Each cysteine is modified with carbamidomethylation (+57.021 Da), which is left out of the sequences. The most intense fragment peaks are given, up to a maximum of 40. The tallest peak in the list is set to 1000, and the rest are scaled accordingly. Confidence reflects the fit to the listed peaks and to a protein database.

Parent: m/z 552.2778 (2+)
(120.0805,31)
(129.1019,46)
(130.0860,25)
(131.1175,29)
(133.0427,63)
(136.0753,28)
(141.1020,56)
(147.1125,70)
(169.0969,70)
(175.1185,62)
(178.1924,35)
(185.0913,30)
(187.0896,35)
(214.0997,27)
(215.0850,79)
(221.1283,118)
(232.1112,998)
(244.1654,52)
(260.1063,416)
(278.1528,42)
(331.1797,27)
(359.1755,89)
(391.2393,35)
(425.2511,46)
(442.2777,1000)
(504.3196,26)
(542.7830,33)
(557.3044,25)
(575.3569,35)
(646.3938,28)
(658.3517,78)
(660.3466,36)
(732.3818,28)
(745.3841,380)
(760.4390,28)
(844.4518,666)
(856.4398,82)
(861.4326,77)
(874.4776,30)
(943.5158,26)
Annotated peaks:
m/z 133.0427: a1
m/z 175.1185: y1
m/z 232.1112: a2
m/z 260.1063: b2
m/z 331.1797: a3
m/z 359.1755: b3
m/z 425.2511: y4-NH3
m/z 442.2777: y4
m/z 557.3044: y5
m/z 658.3517: y6
m/z 745.3841: y7
m/z 844.4518: y8
m/z 943.5158: y9
Proposed sequence: CVVSTDPGLR
Reliability: 0.99
PTMs: only the fixed ones | Precursor mass error: -2.8 ppm | Protein match: Bcl-2-related ovarian killer protein (BOK, Q9UMX3) | Protein's organism: Homo sapiens | Residues the ladder does not order: P7-L9

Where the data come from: Derived from Homo sapiens. enzyme=trypsin. The measurements were made on Orbitrap Fusion Lumos.